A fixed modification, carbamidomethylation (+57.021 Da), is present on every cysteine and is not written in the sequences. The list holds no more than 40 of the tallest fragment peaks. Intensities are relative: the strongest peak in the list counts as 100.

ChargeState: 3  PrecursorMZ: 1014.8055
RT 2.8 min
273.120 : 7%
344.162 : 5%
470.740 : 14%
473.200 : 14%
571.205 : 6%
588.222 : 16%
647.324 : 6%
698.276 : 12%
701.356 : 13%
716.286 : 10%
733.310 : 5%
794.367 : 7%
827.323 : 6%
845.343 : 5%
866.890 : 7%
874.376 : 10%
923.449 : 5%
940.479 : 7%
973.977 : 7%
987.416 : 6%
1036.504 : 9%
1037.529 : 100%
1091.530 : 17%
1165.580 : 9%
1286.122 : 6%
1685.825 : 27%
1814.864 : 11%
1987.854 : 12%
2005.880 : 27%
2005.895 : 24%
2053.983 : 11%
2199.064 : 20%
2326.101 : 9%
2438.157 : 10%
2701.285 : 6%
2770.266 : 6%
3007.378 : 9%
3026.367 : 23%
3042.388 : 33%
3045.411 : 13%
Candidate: SGQAEDQQQQQQHQQQQPPAAAEGEAPK (prob. 90%)
Mods: none
Calculated mass: 3041.3823 Da
Bonds covered: 12 of 27
Source protein: Protein BMH1 (BMH1, P29311)
Position in protein: 240-267
Protein's organism: Saccharomyces cerevisiae
Neutral mass: 3041.395 Da
Specificity: one end was not made by the enzyme
Stretches of unproven order: S1-Q3, Q12-Q15, P19-A21, A22-K28
Ion assignments:
  273.12 b3
  344.16 b4
  470.74 y10++
  473.20 b5
  571.21 b6-NH3
  588.22 b6
  647.32 y13++
  698.28 b7-H2O
  701.36 y7
  716.29 b7
  827.32 b8-NH3
  923.45 y10-NH3
  940.48 y10
  1037.53 y11
  1091.53 y20-NH3++
  1165.58 y12
  1814.86 y17
  1987.85 b17-H2O
  2005.88 b17
  2053.98 y19-NH3
  2199.06 y20
  2438.16 y22-NH3
  2770.27 y25
  3042.39 p

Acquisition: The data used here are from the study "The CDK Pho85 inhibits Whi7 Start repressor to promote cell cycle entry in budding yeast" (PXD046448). The sample comes from Saccharomyces cerevisiae. Experimental condition: genotype: wild type. Digestion: trypsin.